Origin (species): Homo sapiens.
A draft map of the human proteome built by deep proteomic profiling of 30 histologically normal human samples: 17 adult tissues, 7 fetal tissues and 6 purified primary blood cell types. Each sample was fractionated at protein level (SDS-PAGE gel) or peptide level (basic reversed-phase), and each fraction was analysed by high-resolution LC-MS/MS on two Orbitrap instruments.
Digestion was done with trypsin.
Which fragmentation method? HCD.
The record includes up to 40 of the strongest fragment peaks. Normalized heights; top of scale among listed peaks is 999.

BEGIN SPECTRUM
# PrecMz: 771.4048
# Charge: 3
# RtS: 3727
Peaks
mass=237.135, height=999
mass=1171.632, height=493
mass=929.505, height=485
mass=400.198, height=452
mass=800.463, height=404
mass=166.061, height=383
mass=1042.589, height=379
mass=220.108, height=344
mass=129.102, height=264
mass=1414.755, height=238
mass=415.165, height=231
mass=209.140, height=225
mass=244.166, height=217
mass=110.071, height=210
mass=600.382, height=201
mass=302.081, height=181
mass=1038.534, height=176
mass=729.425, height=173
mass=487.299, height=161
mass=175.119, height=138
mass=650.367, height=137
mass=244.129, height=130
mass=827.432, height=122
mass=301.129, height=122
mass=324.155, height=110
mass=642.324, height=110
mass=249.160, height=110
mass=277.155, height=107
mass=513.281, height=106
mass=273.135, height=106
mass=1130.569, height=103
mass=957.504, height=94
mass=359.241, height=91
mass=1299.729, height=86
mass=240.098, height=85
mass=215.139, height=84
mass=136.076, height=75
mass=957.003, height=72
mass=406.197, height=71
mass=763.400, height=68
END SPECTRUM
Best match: VHYLEQQN(deam)KEIEAEIQALR
Probability: 80%
Lower-ranked matches: VHYLEQQ(deam)NKEIEAEIQALR (prob. 10%); VHYLEQ(deam)QNKEIEAEIQALR (prob. 5%)
The peaks do not settle the modification site.
Precursor neutral mass: 2311.193 Da
Peak identities for the leading candidate: y_1 (175.119), y_3 (359.241), y_4 (487.299), y_5 (600.382), y_6 (729.425), y_7 (800.463), y_8 (929.505), y_9 (1042.589), y_10 (1171.632), y_11 (1299.729), y_11++ (650.367), y_12 (1414.755), y_16++ (957.003), y_17++ (1038.534), b_2 (237.135), b_3 (400.198), b_4 (513.281), b_5 (642.324), y_13-NH3++ (763.400), y_14-NH3++ (827.432), a_2 (209.140), internal N(deam)K (244.129), internal YL-CO (249.160), internal HY-CO (273.135), internal YL (277.155), internal HY (301.129), internal YLE (406.197), Imm-H (110.071), Imm-Y (136.076), y_16++ 13C (957.504)